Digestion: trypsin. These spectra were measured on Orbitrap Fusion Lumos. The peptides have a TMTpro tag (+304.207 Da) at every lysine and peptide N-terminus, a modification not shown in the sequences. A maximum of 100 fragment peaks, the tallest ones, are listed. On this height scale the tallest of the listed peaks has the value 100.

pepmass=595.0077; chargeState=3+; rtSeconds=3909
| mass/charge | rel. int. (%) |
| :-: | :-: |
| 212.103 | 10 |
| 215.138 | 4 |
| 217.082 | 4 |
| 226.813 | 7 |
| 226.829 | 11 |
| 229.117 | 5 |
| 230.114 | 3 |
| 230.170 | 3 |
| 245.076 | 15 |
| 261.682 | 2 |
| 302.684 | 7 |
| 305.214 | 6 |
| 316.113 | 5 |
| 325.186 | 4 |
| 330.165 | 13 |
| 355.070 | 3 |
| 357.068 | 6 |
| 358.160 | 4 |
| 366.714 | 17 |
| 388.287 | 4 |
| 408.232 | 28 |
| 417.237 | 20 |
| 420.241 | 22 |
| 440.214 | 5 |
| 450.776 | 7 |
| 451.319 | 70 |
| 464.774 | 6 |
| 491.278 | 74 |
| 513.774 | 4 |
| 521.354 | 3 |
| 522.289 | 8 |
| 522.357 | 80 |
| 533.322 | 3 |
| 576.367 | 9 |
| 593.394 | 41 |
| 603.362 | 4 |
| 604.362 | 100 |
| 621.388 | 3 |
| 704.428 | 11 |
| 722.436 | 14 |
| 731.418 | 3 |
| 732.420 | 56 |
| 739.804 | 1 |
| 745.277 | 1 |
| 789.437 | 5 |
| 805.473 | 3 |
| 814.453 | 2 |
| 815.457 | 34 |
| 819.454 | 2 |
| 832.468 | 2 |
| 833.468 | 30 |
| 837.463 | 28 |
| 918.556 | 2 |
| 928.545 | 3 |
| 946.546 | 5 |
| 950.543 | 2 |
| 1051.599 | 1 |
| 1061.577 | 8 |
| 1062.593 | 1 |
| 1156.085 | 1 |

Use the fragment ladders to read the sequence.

Precursor m/z 595.0077, charge 3+, neutral mass 1782.001 Da.

Reading from the C-terminal end, the y series starts at water plus a proton (19.018):
y1 451.319: +432.301 = K(+304.21)
y2 522.357: +71.038 = A
y3 593.394: +71.037 = A
y4 722.436: +129.042 = E
y5 837.463: +115.027 = D
y6 950.543: +113.080 = L/I
y7 1051.599: +101.056 = T
Step from the final y ion to the whole peptide (MH+): 731.41 = unidentified residues

From the N-terminus, the b series, with one proton (1.007) as its origin:
b1 420.241: +419.234 = a mass that would fit D, after taking off the terminal +304.21
b2 491.278: +71.037 = A
b3 604.362: +113.084 = L/I
b4 732.420: +128.058 = Q
b5 833.468: +101.048 = T
b6 946.546: +113.078 = L/I
b7 1061.577: +115.031 = D

Combined: <419.234>ALQTLDEAAK. These steps give only the mass of each gap. Leu and Ile weigh the same, so both are written L.

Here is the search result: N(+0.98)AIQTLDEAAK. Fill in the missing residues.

(+304.21)-N(+0.98) accounts for the 419.234 gap (calc. 419.234).
Whole peptide: calculated 1782.002 Da, measured 1782.001.

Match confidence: 99%
Annotated peaks: y1 +K (451.32); y2 +A (522.36); y2++ (261.68); y3 +A (593.39); y4 +E (722.44); y5 +D (837.46); y6 +L (950.54); y7 +T (1051.60); b1 +N(+0.98) (420.24); b2 +A (491.28); b3 +I (604.36); b4 +Q (732.42); b5 +T (833.47); b6 +L (946.55); b7 +D (1061.58); y4-H2O (704.43); y5-H2O (819.45); b5-H2O (815.46); b6-H2O (928.55); a3 (576.37); a5 (805.47); a6 (918.56); QT-H2O internal (212.10); TL internal (215.14); DE-CO internal (217.08); LD internal (229.12); QT internal (230.11); DE internal (245.08); DEA internal (316.11); TLD internal (330.17); LDE internal (358.16); cleaved tag (305.21)